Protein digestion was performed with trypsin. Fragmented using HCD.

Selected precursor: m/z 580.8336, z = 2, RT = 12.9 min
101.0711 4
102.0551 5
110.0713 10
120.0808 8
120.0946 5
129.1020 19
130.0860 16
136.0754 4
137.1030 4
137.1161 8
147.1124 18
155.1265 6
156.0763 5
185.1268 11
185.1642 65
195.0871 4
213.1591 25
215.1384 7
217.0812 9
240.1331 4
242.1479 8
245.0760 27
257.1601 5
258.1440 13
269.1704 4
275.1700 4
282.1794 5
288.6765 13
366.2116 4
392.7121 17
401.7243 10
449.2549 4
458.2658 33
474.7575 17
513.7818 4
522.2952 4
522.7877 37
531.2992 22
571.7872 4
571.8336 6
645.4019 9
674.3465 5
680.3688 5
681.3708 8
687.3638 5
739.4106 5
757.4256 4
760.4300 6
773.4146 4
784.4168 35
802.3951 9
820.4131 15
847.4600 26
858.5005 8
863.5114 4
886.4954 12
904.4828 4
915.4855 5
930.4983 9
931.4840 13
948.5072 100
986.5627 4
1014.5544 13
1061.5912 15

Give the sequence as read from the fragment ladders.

The 2+ precursor at m/z 580.8336 corresponds to a neutral mass of 1159.653 Da.

y series, read from the C-terminus, starting from water plus a proton (19.018):
y1 147.1124: +128.0946 = K
y2 275.1700: +128.0576 = Q
y? 645.4019: +370.2319 = a gap that this step does not resolve
y? 760.4300: +115.0281 = D
y? 847.4600: +87.0300 = S
y? 948.5072: +101.0472 = T
y? 1061.5912: +113.0840 = L/I
The gap from the last y ion to the whole peptide (MH+) is 99.07, which corresponds to V

The b-ion series, read from the N-terminus, with a start of 1.007 (one proton):
b2 213.1591: +212.1518 = a gap, perhaps L/I + V
b? 773.4146: +560.2555 = a gap that this step does not resolve
b? 886.4954: +113.0808 = L/I
b? 1014.5544: +128.0590 = Q
MH+ - H2O - last b ion: 128.09 = K

The complement of y 645.4019 lies 257.15 from b 773.4146: a gap, perhaps E + K, or R + T

What the steps support is VLTSD(257.15 Da)LQK; they leave the rest open. Any L could be I.

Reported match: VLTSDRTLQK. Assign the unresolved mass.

RT weighs 257.149, for the gap of 257.15.
Peptide mass: 1159.656 Da (calculated).

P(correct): 99%
Fragment ions: 948.5072 y8; 185.1642 a2; 522.7877 y9-17(2+); 847.4600 y7; 213.1591 b2; 531.2992 y9(2+); 129.1020 y1-18; 147.1124 y1; 474.7575 y8(2+); 130.0860 y1-17; 1061.5912 y9; 258.1440 y2-17; 931.4840 y8-17; 1014.5544 b9; 886.4954 b8; 645.4019 y5; 930.4983 y8-18; 242.1479 int. LQ; 858.5005 a8; 215.1384 int. LT; 571.8336 parent-18(2+); 760.4300 y6; 257.1601 y2-18; 101.0711 imm Q; 986.5627 a9; 522.2952 y9-18(2+); 773.4146 b7; 275.1700 y2